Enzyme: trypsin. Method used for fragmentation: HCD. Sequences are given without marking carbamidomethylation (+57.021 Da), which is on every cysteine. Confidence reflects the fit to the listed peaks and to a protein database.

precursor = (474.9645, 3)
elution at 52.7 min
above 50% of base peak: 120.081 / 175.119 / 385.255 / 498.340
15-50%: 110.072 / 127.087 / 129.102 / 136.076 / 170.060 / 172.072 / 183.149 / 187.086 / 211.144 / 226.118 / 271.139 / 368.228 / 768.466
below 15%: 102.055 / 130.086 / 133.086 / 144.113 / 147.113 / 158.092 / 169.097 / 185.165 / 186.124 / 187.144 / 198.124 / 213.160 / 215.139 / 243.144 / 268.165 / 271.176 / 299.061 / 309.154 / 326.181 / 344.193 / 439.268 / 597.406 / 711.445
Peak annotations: 175.119 y1 +R; 385.255 y3 +PL; 498.340 y4 +L; 597.406 y5 +V; 711.445 y6 +N; 768.466 y7 +G; 243.144 b2 +K(+43.01)A; 344.193 b3 +T; 158.092 y1-NH3; 271.176 y2-NH3; 368.228 y3-NH3; 226.118 b2-NH3; 326.181 b3-H2O; 439.268 b4-H2O; 144.113 a1; 172.072 internal GN; 183.149 internal LP-CO; 185.165 internal LV-CO; 187.144 internal TL-CO; 211.144 internal LP; 213.160 internal LV; 215.139 internal TL; 271.139 internal VGN
Candidates:
#1 K(+43.01)ATLVVGNVLPLR (confidence 0.50)
#2 (+43.01)-KATLVVGNVLPLR (confidence 0.20)
#3 (+43.01)-KATLVVGNVLPIR (confidence 0.15)